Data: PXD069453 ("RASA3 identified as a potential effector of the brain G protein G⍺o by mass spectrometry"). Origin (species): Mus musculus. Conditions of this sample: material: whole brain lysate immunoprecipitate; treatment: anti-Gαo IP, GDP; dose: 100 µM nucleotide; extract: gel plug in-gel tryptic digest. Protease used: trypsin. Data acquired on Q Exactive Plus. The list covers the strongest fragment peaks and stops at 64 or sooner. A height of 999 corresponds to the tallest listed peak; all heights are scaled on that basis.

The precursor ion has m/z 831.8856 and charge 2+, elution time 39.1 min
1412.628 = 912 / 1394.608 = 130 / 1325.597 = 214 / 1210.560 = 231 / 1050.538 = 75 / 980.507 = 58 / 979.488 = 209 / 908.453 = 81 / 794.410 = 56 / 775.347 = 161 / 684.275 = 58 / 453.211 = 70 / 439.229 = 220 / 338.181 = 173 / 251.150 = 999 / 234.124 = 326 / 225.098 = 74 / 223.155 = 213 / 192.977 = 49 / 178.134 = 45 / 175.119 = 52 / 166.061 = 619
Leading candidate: IHSDC(cam)AANQQVTYR
Confidence: 0.99
Could also be: n/a
Elemental formula: C68H107N23O24S; Bonds covered: 11 of 13; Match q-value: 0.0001; Protein: Desmoglein-1 (DSG1, Q02413); Location: 73-86; Precursor neutral mass: 1661.757 Da; Order taken from the database: Q9-V11
What each peak is: y1+ 175.119; y3+ 439.229; y6+ 794.410; y7+ 908.453; y8+ 979.488; y9+ 1050.538; y10+ 1210.560; y12+ 1412.628; y13++ 775.347; b2+ 251.150; b3+ 338.181; b4+ 453.211; b6+ 684.275; b12+ 1325.597; y12-H2O+ 1394.608; a2+ 223.155; internal-HS 225.098